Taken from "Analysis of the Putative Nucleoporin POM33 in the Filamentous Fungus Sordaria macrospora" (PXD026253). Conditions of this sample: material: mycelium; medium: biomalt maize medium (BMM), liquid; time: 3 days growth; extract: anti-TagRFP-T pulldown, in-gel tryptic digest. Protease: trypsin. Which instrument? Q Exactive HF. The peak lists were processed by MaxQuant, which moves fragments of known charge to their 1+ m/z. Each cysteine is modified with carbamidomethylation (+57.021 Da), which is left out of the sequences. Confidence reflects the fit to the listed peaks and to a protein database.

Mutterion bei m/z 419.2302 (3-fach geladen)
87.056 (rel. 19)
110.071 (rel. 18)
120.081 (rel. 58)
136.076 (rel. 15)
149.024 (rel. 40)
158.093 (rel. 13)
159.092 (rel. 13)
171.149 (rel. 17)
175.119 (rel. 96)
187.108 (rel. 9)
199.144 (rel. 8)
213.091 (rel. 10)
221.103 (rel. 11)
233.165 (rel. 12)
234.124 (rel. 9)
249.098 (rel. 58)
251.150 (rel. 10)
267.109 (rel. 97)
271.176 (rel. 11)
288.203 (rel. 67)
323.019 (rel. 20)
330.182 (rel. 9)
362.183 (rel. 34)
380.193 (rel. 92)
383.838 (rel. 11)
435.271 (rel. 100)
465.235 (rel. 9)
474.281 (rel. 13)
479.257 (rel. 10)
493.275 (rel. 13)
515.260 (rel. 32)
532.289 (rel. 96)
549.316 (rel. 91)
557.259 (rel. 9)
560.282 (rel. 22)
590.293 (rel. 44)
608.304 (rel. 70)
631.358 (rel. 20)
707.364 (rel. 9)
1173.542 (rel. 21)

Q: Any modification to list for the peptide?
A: No, nothing to report.

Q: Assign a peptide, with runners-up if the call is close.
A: EHILDVNFLR (confidence 0.99)

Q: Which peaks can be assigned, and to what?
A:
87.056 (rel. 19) [N immonium]
110.071 (rel. 18) [H immonium]
120.081 (rel. 58) [F immonium]
136.076 (rel. 15) [unassigned]
149.024 (rel. 40) [unassigned]
158.093 (rel. 13) [y1-NH3+]
159.092 (rel. 13) [unassigned]
171.149 (rel. 17) [unassigned]
175.119 (rel. 96) [y1+]
187.108 (rel. 9) [unassigned]
199.144 (rel. 8) [unassigned]
213.091 (rel. 10) [unassigned]
221.103 (rel. 11) [unassigned]
233.165 (rel. 12) [unassigned]
234.124 (rel. 9) [unassigned]
249.098 (rel. 58) [b2-H2O+]
251.150 (rel. 10) [int HI]
267.109 (rel. 97) [b2+]
271.176 (rel. 11) [y2-NH3+]
288.203 (rel. 67) [y2+]
323.019 (rel. 20) [unassigned]
330.182 (rel. 9) [unassigned]
362.183 (rel. 34) [b3-H2O+]
380.193 (rel. 92) [b3+]
383.838 (rel. 11) [unassigned]
435.271 (rel. 100) [y3+]
465.235 (rel. 9) [unassigned]
474.281 (rel. 13) [unassigned]
479.257 (rel. 10) [unassigned]
493.275 (rel. 13) [b4+]
515.260 (rel. 32) [unassigned]
532.289 (rel. 96) [y4-NH3+]
549.316 (rel. 91) [y4+]
557.259 (rel. 9) [unassigned]
560.282 (rel. 22) [unassigned]
590.293 (rel. 44) [b5-H2O+]
608.304 (rel. 70) [b5+]
631.358 (rel. 20) [y5-NH3+]
707.364 (rel. 9) [unassigned]
1173.542 (rel. 21) [unassigned]

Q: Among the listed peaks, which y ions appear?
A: y1, y2, y3 and y4.

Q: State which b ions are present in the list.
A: b2, b3, b4 and b5.

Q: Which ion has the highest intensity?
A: That peak, m/z 435.271, is y3+: the last 3 residues (FLR), charge 1+.